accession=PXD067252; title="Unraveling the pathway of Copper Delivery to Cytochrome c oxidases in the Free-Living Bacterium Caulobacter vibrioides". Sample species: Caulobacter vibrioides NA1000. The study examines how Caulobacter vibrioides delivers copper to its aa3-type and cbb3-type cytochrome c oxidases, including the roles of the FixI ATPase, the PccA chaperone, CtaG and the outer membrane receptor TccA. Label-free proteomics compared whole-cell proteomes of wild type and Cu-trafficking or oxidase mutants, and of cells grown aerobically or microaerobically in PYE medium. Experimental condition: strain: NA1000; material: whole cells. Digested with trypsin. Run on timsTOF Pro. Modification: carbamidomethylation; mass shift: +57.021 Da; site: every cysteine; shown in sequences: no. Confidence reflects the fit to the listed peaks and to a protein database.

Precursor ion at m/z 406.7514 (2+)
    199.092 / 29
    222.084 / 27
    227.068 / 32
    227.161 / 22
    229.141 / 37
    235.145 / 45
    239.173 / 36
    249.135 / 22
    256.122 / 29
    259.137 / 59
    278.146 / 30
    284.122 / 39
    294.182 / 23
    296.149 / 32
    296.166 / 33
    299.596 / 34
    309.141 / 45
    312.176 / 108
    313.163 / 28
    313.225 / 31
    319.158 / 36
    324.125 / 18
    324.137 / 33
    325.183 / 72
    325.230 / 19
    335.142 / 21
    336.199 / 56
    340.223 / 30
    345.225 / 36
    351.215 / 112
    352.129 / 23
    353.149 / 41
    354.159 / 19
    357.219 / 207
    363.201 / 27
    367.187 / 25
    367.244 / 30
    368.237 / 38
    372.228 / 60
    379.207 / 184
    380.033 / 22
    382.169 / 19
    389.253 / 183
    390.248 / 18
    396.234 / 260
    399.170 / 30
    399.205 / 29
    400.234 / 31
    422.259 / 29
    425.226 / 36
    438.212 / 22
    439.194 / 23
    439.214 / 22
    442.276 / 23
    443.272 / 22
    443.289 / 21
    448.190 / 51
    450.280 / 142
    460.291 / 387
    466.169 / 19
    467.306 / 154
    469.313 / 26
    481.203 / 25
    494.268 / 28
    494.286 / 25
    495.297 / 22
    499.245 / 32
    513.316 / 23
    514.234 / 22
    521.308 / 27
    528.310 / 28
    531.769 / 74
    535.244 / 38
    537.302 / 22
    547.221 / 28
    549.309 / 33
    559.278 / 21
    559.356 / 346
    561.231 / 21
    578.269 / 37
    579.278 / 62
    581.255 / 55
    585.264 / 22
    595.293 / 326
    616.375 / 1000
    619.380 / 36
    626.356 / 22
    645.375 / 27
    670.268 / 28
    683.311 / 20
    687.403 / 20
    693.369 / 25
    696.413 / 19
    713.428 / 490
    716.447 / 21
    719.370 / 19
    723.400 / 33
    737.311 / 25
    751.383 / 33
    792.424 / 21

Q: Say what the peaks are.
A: 389.25 -> y3 +ITR; 460.29 -> y4 +A; 559.36 -> y5 +V; 616.38 -> y6 +G; 713.43 -> y7 +P; 357.22 -> y7^2; 259.14 -> y2-NH3; 372.23 -> y3-NH3; 442.28 -> y4-H2O; 696.41 -> y7-NH3

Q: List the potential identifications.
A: VPGVAITR (0.99)

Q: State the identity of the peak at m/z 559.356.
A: The ion observed at m/z 559.356 is y5. It represents the last 5 residues (VAITR), charge 1+.